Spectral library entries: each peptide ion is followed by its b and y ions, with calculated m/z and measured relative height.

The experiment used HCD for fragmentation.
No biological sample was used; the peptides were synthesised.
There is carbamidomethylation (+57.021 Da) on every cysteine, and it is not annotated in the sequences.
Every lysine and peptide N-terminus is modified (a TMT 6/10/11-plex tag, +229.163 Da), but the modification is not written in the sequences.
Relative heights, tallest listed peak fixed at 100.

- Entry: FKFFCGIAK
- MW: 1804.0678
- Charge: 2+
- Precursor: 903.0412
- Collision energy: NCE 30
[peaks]
376.2757 : 100 (y1)
377.2386 : 22 (b1)
447.3128 : 83 (y2)
514.8203 : 2 (b4(2+))
560.3969 : 9 (y3)
594.8356 : 3 (b5(2+))
617.4184 : 37 (y4)
623.3464 : 9 (b6(2+))
679.8884 : 24 (b7(2+))
714.9255 : 52 (y8(2+))
715.4070 : 49 (b8(2+))
734.4965 : 59 (b2)
777.4490 : 42 (y5)
881.5649 : 43 (b3)
924.5175 : 50 (y6)
1028.6333 : 35 (b4)
1071.5858 : 57 (y7)
1188.6639 : 23 (b5)
1245.6854 : 24 (b6)
1358.7695 : 56 (b7)
1428.8438 : 28 (y8)
1429.8066 : 67 (b8)

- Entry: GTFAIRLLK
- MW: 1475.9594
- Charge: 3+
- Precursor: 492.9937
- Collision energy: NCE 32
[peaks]
245.1835 : 6 (y2(2+))
287.1917 : 6 (b1)
376.2757 : 100 (y1)
379.7761 : 9 (y4(2+))
388.2393 : 9 (b2)
436.3181 : 6 (y5(2+))
438.2687 : 79 (b6(2+))
471.8367 : 6 (y6(2+))
489.3598 : 91 (y2)
494.8107 : 12 (b7(2+))
535.3077 : 36 (b3)
545.3709 : 15 (y7(2+))
551.3527 : 18 (b8(2+))
595.8948 : 12 (y8(2+))
602.4438 : 70 (y3)
606.3448 : 100 (b4)
719.4290 : 15 (b5)

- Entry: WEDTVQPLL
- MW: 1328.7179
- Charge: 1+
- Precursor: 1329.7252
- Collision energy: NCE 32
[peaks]
245.1860 : 3 (y2)
342.2387 : 4 (y3)
416.2495 : 16 (b1)
545.2921 : 18 (b2)
660.3190 : 70 (b3)
761.3668 : 57 (b4)
860.4351 : 69 (b5)
988.4937 : 100 (b6)
1085.5465 : 5 (b7)
1198.6306 : 9 (b8)

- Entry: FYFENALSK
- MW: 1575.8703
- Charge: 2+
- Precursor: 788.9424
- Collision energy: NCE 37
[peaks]
376.2757 : 43 (y1)
377.2386 : 100 (b1)
463.3078 : 70 (y2)
540.3019 : 70 (b2)
576.3918 : 43 (y3)
647.4290 : 33 (y4)
687.3704 : 37 (b3)
761.4719 : 40 (y5)
816.4130 : 49 (b4)
890.5145 : 29 (y6)
930.4559 : 53 (b5)
1001.4930 : 51 (b6)
1037.5829 : 31 (y7)
1114.5770 : 27 (b7)
1200.6462 : 33 (y8)
1201.6091 : 21 (b8)

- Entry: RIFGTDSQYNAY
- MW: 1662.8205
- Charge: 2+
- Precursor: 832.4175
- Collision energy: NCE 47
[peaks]
182.0812 : 32 (y1)
253.1183 : 6 (y2)
386.2713 : 41 (b1)
460.2636 : 100 (b6(2+))
499.3554 : 7 (b2)
503.7796 : 8 (b7(2+))
567.8089 : 11 (b8(2+))
646.4238 : 4 (b3)
703.4453 : 7 (b4)
804.4929 : 10 (b5)
919.5199 : 95 (b6)
1006.5519 : 22 (b7)
1134.6105 : 9 (b8)

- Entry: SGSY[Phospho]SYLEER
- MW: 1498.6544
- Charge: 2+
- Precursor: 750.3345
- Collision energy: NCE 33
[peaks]
175.1190 : 79 (y1)
304.1616 : 100 (y2)
317.2022 : 32 (b1)
374.2237 : 9 (b2)
433.2041 : 23 (y3)
461.2557 : 5 (b3)
546.2882 : 9 (y4)
704.2854 : 8 (b4)
709.3515 : 12 (y5)
791.3174 : 18 (b5)
796.3835 : 5 (y6)
954.3807 : 36 (b6)
1067.4648 : 34 (b7)
1126.4452 : 5 (y8)
1183.4667 : 21 (y9)
1196.5074 : 46 (b8)
1325.5500 : 27 (b9)

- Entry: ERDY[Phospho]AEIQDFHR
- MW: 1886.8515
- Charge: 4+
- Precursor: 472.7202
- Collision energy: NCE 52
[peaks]
156.5926 : 9 (y2(2+))
175.1190 : 58 (y1)
230.1268 : 2 (y3(2+))
258.1606 : 8 (b2(2+))
312.1779 : 23 (y2)
315.6741 : 100 (b3(2+))
359.2128 : 7 (b1)
437.1889 : 37 (b4(2+))
459.2463 : 11 (y3)
472.7075 : 9 (b5(2+))
515.3139 : 2 (b2)
537.2288 : 8 (b6(2+))
574.2732 : 5 (y4)
702.3318 : 1 (y5)
944.4077 : 2 (b5)